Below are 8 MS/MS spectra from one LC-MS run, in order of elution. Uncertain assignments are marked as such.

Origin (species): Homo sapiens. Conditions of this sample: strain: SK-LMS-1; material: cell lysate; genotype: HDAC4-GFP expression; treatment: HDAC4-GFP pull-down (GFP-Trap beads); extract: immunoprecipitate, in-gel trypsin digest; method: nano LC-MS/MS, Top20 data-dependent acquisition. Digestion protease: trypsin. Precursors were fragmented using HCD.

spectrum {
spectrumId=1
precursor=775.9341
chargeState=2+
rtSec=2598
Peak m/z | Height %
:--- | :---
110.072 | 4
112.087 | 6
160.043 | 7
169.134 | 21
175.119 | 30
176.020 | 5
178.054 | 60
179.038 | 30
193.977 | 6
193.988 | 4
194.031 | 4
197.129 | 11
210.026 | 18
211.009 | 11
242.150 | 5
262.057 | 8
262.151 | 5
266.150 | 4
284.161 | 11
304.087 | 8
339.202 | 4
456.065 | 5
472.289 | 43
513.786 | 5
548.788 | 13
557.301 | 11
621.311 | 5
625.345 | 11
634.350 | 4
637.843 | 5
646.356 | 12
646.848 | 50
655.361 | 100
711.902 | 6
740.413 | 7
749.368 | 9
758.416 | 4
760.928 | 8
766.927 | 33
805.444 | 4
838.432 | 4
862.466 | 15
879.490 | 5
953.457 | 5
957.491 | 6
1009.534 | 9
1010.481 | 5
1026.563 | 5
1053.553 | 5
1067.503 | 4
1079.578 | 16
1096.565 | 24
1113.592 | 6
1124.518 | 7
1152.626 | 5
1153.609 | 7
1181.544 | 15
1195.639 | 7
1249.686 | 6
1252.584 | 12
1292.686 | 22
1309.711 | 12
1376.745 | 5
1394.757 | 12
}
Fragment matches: y12^2+ at 655.361, y12-17^2+ at 646.848, y4 at 472.289, precursor-18^2+ at 766.927, y1 at 175.119, y10-17 at 1096.565, y12-17 at 1292.686, internal-PV-28 at 169.134, b11 at 1079.578, y8-17 at 862.466, y10-17^2+ at 548.788, y12 at 1309.711, y12-18^2+ at 646.356, y10^2+ at 557.301, internal-PV at 197.129, internal-PVS at 284.161, y9-17 at 1009.534, y14^2+ at 740.413, y11-17 at 1195.639, y13^2+ at 711.902, R-17 immonium at 112.087, y10 at 1113.592, y2 at 262.151, b3 at 242.150, y9 at 1026.563, b14 at 1376.745, y8 at 879.490, y9^2+ at 513.786, y7-17 at 805.444, H immonium at 110.072, internal-PVS-18 at 266.150, b4 at 339.202
Putative peptide: AGIPVSFGGHRPLSR 0.99
Mods: none; Elemental formula: C69H111N23O18; Precursor error: +3.8 ppm; Matched intensity: 62%; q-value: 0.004; Protein's organism: Homo sapiens; Neutral mass: 1549.854 Da

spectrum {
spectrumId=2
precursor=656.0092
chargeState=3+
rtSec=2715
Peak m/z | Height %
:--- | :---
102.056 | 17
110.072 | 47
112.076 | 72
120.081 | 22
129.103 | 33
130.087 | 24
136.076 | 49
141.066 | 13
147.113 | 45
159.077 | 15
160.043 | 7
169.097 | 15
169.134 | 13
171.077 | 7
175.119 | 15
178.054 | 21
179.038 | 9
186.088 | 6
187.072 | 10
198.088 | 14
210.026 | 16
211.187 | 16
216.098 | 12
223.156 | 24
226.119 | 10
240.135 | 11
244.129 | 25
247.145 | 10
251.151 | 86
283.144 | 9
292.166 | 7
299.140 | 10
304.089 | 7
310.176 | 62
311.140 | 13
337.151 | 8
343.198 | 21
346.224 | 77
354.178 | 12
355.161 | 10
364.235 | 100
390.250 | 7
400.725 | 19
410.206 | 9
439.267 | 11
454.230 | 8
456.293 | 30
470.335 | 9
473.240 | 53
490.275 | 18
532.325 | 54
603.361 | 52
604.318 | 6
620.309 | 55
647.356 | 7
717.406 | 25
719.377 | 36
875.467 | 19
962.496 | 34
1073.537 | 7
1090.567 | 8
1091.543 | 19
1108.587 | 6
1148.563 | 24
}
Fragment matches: b3 at 364.235, b2 at 251.151, b3-18 at 346.224, y2 at 310.176, y4 at 620.309, b5 at 532.325, y3 at 473.240, b6 at 603.361, Y immonium at 136.076, H immonium at 110.072, y1 at 147.113, y5 at 719.377, y7 at 962.496, y1-18 at 129.103, b7 at 717.406, internal-SK[Formyl] at 244.129, y9 at 1148.563, y1-17 at 130.087, a2 at 223.156, F immonium at 120.081, internal-SK[Formyl]V at 343.198, b9 at 875.467, b11 at 1091.543, b8-18^2+ at 400.725, E immonium at 102.056, internal-PA at 169.097, internal-TG at 159.077, internal-NT-18 at 198.088, internal-FY at 311.140, internal-TG-18 at 141.066, internal-NT at 216.098, internal-PAAN at 354.178, internal-PAA at 240.135, internal-SK[Formyl]-18 at 226.119, internal-GE at 187.072, internal-VF at 247.145, internal-VFY at 410.206, internal-FY-28 at 283.144, b11-18 at 1073.537, y2-18 at 292.166, internal-AN at 186.088
Putative peptide: HLIPAANTGESK[Formyl]VFYYK 0.90
Mods: formylation on K12; Elemental formula: C92H136N22O26; Precursor error: +3.1 ppm; Matched intensity: 79%; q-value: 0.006; Protein's organism: Homo sapiens; Neutral mass: 1965.006 Da

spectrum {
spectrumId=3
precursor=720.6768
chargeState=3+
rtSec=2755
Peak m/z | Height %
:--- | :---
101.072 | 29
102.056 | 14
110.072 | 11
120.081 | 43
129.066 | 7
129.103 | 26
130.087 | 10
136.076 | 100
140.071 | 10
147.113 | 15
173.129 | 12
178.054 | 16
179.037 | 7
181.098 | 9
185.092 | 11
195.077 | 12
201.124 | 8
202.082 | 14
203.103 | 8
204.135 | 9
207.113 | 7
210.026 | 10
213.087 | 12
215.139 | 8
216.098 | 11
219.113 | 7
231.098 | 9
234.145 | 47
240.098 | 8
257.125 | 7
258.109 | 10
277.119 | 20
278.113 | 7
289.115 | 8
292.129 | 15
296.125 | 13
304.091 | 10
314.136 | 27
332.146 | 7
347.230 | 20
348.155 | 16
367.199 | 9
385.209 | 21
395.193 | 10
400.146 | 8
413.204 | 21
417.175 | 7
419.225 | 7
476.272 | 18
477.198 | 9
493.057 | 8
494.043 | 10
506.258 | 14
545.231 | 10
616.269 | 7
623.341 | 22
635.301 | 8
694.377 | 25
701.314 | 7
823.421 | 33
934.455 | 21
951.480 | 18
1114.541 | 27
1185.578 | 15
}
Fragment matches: Y immonium at 136.076, y2 at 234.145, F immonium at 120.081, y7 at 823.421, Q immonium at 101.072, b3-18 at 314.136, y9 at 1114.541, y1-18 at 129.103, y6 at 694.377, y5 at 623.341, y8-17 at 934.455, b4-18 at 413.204, internal-FE at 277.119, y3 at 347.230, y8 at 951.480, y4 at 476.272, internal-EAF at 348.155, y10 at 1185.578, y1 at 147.113, internal-YQ at 292.129, internal-SN at 202.082, a1 at 102.056, b2-18 at 213.087, internal-TV-28 at 173.129, internal-SQ at 216.098, y1-17 at 130.087, internal-QE at 258.109, internal-EAFE at 477.198, b2 at 231.098, internal-SNS at 289.115, internal-TV at 201.124, internal-QE-18 at 240.098, a2 at 203.103, b7-18 at 701.314, internal-AF at 219.113, internal-QQ at 257.125, internal-SNSQ at 417.175, b3 at 332.146
Putative peptide: Q[Deamidated]TTVSNSQQAYQEAFEISK 0.98
Mods: deamidation on Q1; Elemental formula: C92H142N24O36; Precursor error: +3.1 ppm; Matched intensity: 74%; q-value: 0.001; Protein's organism: Homo sapiens; Neutral mass: 2159.009 Da

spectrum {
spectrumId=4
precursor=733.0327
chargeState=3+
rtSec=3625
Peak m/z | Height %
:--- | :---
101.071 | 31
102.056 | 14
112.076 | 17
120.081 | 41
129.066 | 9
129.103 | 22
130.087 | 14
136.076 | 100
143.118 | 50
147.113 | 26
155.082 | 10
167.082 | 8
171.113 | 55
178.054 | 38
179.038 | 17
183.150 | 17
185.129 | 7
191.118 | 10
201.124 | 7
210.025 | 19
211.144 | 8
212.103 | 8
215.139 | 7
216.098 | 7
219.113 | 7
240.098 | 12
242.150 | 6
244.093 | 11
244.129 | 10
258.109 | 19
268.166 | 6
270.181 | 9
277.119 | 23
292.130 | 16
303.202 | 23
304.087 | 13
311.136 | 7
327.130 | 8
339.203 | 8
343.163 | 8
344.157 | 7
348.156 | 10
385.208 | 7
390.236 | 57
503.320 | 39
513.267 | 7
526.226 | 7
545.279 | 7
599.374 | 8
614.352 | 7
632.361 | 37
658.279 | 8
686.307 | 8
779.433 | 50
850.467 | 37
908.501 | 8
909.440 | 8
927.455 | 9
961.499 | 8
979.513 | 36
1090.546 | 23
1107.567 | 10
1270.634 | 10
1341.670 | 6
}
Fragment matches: Y immonium at 136.076, y3 at 390.236, b2 at 171.113, a2 at 143.118, y6 at 779.433, F immonium at 120.081, y4 at 503.320, y7 at 850.467, y5 at 632.361, y8 at 979.513, Q immonium at 101.071, y1 at 147.113, y2 at 303.202, internal-FE at 277.119, y9-17 at 1090.546, y1-18 at 129.103, internal-QE at 258.109, internal-YQ at 292.130, E immonium at 102.056, y1-17 at 130.087, internal-QE-18 at 240.098, internal-DQ at 244.093, internal-EAF at 348.156, internal-AF-28 at 191.118, y9 at 1107.567, internal-SK[Formyl] at 244.129, y10 at 1270.634, b3 at 270.181, b9 at 927.455, b9-18 at 909.440, internal-VDQ at 343.163, y8-18 at 961.499, y5-18 at 614.352, y9-18^2+ at 545.279, internal-QS at 216.098, b4 at 385.208, internal-AF at 219.113, b5 at 513.267, internal-QSQ at 344.157, internal-IS at 201.124, y11 at 1341.670
Putative peptide: GIVDQSQQAYQEAFEISK[Formyl]K 0.90
Mods: formylation on K18; Elemental formula: C96H149N25O34; Precursor error: +2.9 ppm; Matched intensity: 78%; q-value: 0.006; Protein's organism: Homo sapiens; Neutral mass: 2196.076 Da

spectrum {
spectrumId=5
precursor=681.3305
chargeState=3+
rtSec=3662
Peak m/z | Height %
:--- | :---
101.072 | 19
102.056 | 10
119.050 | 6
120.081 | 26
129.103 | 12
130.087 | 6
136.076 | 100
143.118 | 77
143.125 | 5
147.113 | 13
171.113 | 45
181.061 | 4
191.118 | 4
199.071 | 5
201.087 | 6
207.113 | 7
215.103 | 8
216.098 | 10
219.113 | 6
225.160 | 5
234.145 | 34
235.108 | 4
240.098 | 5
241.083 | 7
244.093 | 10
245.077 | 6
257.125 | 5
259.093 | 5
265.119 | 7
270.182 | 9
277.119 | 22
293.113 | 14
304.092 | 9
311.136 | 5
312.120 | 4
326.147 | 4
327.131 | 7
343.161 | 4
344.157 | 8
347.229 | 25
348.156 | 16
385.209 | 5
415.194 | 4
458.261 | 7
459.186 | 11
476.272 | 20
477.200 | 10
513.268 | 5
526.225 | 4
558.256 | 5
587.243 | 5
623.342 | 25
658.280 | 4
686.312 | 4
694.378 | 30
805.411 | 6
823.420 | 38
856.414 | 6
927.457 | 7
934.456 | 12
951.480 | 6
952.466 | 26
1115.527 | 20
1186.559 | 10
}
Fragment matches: Y immonium at 136.076, a2 at 143.118, b2 at 171.113, y7 at 823.420, y2 at 234.145, y6 at 694.378, F immonium at 120.081, y8 at 952.466, y5 at 623.342, y3 at 347.229, internal-FE at 277.119, y4 at 476.272, y9 at 1115.527, Q immonium at 101.072, internal-EAF at 348.156, internal-YQ[Deamidated] at 293.113, y1 at 147.113, y8-18 at 934.456, y1-18 at 129.103, internal-DQSQ at 459.186, y10 at 1186.559, internal-QS at 216.098, internal-DQ at 244.093, internal-Q[Deamidated]EAF at 477.200, E immonium at 102.056, b3 at 270.182, internal-VD at 215.103, internal-QSQ at 344.157, internal-YQ[Deamidated]-28 at 265.119, internal-Q[Deamidated]E-18 at 241.083, internal-AY-28 at 207.113, y4-18 at 458.261, b9 at 927.457, y1-17 at 130.087, internal-AF at 219.113, y7-18 at 805.411, internal-EA at 201.087, b8 at 856.414, internal-Q[Deamidated]E at 259.093, internal-QQ at 257.125, b4 at 385.209, b5 at 513.268, internal-AF-28 at 191.118, internal-QSQ-18 at 326.147, internal-AY at 235.108, internal-VDQ at 343.161, internal-SQQA at 415.194
Putative peptide: GIVDQSQQAYQ[Deamidated]EAFEISK 0.98
Mods: deamidation on Q11; Elemental formula: C89H136N22O33; Precursor error: +2.8 ppm; Matched intensity: 90%; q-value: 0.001; Protein's organism: Homo sapiens; Neutral mass: 2040.970 Da

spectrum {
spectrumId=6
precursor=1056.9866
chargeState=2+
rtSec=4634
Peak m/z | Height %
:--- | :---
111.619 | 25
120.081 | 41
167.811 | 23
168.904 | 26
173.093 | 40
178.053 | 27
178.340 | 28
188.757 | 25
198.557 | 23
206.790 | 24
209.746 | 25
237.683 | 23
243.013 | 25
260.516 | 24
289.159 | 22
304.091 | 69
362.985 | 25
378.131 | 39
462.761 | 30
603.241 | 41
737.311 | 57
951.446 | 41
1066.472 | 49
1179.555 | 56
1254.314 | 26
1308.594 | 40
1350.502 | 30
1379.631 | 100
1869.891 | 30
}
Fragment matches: y12 at 1379.631, y6 at 737.311, y10 at 1179.555, y9 at 1066.472, b6-18 at 603.241, F immonium at 120.081, y8 at 951.446, y11 at 1308.594, b2 at 173.093, internal-FDD at 378.131
Putative peptide: TAFDDAIAELDTLNED[Dehydrated]SYK 0.15; TAFDDAIAELDTLNE[Dehydrated]DSYK 0.10; TAFDDAIAELDTLNEDS[Dehydrated]YK 0.10
Neutral mass: 2111.959 Da

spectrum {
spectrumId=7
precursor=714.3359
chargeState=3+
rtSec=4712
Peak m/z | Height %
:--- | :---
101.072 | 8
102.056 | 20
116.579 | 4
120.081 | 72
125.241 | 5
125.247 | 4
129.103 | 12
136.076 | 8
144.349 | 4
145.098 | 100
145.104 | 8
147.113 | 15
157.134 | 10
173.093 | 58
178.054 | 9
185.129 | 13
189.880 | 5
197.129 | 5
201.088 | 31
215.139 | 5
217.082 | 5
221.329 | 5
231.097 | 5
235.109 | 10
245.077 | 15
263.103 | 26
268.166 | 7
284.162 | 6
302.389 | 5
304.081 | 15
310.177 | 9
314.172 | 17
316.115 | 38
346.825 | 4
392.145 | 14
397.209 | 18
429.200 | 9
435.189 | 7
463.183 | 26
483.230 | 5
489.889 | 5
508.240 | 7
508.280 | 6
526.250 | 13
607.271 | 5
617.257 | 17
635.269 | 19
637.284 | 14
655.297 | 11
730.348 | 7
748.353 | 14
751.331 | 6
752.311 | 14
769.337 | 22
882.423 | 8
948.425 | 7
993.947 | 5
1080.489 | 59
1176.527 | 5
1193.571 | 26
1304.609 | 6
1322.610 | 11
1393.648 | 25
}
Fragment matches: a2 at 145.098, F immonium at 120.081, y9 at 1080.489, b2 at 173.093, internal-DEA at 316.115, internal-EA at 201.088, internal-FD at 263.103, internal-AFDE at 463.183, y10 at 1193.571, y12 at 1393.648, y6 at 769.337, E immonium at 102.056, b6 at 635.269, y3 at 397.209, internal-EAI at 314.172, b6-18 at 617.257, internal-DE at 245.077, y1 at 147.113, y5-18 at 637.284, y6-17 at 752.311, internal-FDE at 392.145, b7 at 748.353, internal-AI at 185.129, y4 at 526.250, y1-18 at 129.103, y11 at 1322.610, y5 at 655.297, internal-AI-28 at 157.134, internal-FD-28 at 235.109, internal-DEAI at 429.200, y2 at 310.177, y7 at 882.423, Y immonium at 136.076, b9 at 948.425, y4-18 at 508.240, b4 at 435.189, b7-18 at 730.348, y6-18 at 751.331, y11-18 at 1304.609, internal-ES at 217.082, internal-T[Dehydrated]L at 197.129, y8^2+ at 483.230, a6 at 607.271
Putative peptide: TAFDEAIAELDT[Dehydrated]LNEESYK 0.55; TAFDEAIAELD[Dehydrated]TLNEESYK 0.35
Protein's organism: Homo sapiens; Neutral mass: 2139.986 Da

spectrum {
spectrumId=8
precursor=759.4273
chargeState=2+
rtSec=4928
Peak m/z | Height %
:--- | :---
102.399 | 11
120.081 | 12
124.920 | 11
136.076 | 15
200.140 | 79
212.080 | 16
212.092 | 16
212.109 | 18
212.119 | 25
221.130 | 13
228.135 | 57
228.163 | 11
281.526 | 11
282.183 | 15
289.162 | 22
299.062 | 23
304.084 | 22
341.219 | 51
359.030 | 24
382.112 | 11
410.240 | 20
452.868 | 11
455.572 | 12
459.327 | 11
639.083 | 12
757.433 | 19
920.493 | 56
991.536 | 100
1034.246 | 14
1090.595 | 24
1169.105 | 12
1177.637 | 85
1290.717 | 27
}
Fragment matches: y9 at 991.536, y11 at 1177.637, a2 at 200.140, b2 at 228.135, y8 at 920.493, b3 at 341.219, y12 at 1290.717, y10 at 1090.595, y3 at 289.162, b4-18 at 410.240, y7 at 757.433, Y immonium at 136.076
Putative peptide: NLLSVAYK[Formyl]NVVGGR 0.85
Mods: formylation on K8; Elemental formula: C67H112N20O20; Precursor error: +2.5 ppm; Matched intensity: 64%; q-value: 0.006; Protein's organism: Homo sapiens; Neutral mass: 1516.840 Da